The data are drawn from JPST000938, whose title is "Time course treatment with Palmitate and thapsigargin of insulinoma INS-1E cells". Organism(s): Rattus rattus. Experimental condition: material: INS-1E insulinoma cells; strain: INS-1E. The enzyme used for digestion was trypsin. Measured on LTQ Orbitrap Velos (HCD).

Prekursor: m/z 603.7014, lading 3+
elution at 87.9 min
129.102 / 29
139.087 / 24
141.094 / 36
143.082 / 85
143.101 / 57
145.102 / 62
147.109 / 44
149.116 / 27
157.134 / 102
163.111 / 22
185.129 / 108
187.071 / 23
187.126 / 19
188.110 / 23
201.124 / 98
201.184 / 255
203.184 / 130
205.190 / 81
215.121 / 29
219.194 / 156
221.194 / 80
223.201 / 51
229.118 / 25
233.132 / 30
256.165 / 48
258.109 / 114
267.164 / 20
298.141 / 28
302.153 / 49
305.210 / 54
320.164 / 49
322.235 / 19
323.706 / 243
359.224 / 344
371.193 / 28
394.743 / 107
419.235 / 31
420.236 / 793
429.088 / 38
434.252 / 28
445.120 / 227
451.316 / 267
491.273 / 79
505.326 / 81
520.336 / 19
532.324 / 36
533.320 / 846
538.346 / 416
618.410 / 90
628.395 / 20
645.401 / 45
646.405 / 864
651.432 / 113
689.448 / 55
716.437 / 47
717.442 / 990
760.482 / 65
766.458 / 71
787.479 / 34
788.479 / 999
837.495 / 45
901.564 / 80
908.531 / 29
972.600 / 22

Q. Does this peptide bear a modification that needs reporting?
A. Affirmative: an iTRAQ 8-plex tag on the N-terminus and an iTRAQ 8-plex tag on K12.

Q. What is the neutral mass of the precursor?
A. Mass (neutral) 1808.082 Da, computed as (m/z − 1.00728) × 3.

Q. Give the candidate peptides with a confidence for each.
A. [iTRAQ8plex]-DILAAIAADLSK[iTRAQ8plex] (0.99)

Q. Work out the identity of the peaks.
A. 788.48 b5 | 717.44 b4 | 646.41 b3 | 533.32 b2 | 420.24 b1 | 538.35 y2 | 451.32 y1 | 258.11 AAD internal | 651.43 y3 | 185.13 LA internal | 157.13 LA-CO internal | 201.12 LS internal | 618.41 a3 | 143.08 AA internal | 505.33 a2 | 901.56 b6 | 766.46 y4 | 760.48 a5 | 689.45 a4 | 305.21 tag ion | 256.17 LAA internal | 837.50 y5 | 908.53 y6 | 371.19 IAAD internal | 229.12 DL internal | 187.07 AD internal | 972.60 b7 | 628.40 b3-H2O | 520.34 y2-H2O

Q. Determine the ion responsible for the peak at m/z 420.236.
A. The m/z 420.236 peak is b1, meaning the first residue (D), charge 1+.

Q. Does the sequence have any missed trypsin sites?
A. The peptide contains none.